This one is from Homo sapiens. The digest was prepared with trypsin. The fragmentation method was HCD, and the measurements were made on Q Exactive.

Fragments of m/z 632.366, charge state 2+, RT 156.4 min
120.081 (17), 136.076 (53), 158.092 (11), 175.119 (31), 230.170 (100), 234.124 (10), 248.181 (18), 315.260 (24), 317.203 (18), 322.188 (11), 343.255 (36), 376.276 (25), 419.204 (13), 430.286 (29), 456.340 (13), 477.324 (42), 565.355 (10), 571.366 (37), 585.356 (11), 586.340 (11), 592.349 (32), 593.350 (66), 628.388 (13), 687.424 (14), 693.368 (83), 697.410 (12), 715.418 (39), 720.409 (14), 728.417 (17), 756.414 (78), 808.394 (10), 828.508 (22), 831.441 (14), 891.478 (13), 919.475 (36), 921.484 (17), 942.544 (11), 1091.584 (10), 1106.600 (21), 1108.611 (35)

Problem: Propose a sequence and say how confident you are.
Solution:
#1 [TMT6plex]-LLDGSINFR (very high)

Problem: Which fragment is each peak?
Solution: 120.081: Imm-F; 158.092: y1-NH3; 175.119: y1; 230.170: intact tag; 315.260: a1; 322.188: y2; 343.255: b1; 419.204: y3-NH3; 456.340: b2; 571.366: b3; 628.388: b4; 687.424: a5; 693.368: y6; 697.410: b5-H2O; 715.418: b5; 808.394: y7; 828.508: b6; 921.484: y8; 942.544: b7